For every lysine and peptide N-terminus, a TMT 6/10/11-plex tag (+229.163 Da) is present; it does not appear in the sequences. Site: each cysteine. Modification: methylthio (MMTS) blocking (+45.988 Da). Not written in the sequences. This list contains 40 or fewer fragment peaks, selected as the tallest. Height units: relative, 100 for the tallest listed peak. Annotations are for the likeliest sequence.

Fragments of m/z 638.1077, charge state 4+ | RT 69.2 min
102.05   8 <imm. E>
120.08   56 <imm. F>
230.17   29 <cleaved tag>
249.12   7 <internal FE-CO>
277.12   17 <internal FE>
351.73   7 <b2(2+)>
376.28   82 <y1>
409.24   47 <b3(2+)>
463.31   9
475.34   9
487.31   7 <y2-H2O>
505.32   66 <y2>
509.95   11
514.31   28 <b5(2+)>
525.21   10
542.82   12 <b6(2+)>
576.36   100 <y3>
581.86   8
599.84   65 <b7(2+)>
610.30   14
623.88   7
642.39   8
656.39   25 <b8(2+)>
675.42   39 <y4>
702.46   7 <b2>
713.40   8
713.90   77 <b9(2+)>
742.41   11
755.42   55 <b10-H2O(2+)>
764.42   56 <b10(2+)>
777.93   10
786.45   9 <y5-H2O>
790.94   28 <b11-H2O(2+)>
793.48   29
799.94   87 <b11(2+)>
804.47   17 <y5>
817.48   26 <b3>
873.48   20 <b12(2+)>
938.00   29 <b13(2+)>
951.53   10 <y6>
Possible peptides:
#1 KDDPIGNLN[Deamidated]TAFEVAEK, 0.98
Modifications: deamidation on N9 | Molecular formula: C105[13C]12H188N23[15N]3O36 | Monoisotopic mass: 2548.3993 Da | Precursor mass error: +0.9 ppm | Intensity explained: 88% | Cleavages seen: 14 of 16 | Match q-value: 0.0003 | Protein match: Alpha-actinin-3 (Actn3, O88990) | Protein positions: 211-227 | Observed mass: 2548.402 Da

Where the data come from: The sample was sourced from Mus musculus. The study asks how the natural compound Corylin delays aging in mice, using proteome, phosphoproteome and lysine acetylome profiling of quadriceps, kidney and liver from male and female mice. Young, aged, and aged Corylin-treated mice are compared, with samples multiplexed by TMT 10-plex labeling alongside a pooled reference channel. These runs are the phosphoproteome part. Experimental condition: strain: C57BL/6J; material: quadriceps muscle; extract: TiO2 phosphopeptide enrichment (acetyl-lysine flow-through); sex: male; mixed groups: young, aged, aged + Corylin, pooled reference. The proteins were cleaved with trypsin. Data were collected on Orbitrap Fusion Lumos.